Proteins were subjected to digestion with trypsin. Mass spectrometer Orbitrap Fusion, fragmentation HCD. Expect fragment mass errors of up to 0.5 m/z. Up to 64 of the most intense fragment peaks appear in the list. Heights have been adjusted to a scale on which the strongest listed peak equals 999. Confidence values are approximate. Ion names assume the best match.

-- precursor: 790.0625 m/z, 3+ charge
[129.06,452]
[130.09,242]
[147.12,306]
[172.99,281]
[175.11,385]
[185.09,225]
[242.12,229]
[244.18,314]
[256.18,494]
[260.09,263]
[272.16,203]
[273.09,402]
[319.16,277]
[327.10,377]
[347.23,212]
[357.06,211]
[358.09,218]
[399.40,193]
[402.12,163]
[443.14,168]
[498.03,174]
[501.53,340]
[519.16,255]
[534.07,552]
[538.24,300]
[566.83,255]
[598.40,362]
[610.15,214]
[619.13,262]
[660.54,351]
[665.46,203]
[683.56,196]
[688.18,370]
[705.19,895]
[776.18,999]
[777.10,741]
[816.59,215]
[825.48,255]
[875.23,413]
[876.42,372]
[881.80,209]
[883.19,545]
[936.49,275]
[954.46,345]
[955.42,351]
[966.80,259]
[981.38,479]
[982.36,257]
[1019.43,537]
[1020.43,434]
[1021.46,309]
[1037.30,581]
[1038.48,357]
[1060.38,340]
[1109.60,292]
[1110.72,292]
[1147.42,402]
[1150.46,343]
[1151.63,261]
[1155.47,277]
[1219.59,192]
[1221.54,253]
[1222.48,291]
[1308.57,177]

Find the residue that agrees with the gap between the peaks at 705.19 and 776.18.
The distance between the peaks is 70.99, which fits the residue mass of alanine (A), 71.04.

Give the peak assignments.
147.12 = y1, 172.99 = a2, 319.16 = y3, 519.16 = b10²⁺, 534.07 = y5, 538.24 = b5, 610.15 = y13²⁺, 683.56 = b14²⁺ or y21-H2O³⁺, 705.19 = y7, 776.18 = y8, 875.23 = y9, 1037.30 = b10, 1038.48 = b10 M+1, 1060.38 = y11, 1147.42 = y12, 1150.46 = b11, 1151.63 = b11 M+1, 1221.54 = b12, 1308.57 = b13

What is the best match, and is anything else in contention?
SLTVHPDSVTIASGQVAGNSQDGK, probability 99%

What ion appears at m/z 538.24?
The peak at m/z 538.24 belongs to b5, i.e. the first 5 residues (SLTVH), charge 1+.

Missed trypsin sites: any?
No missed sites.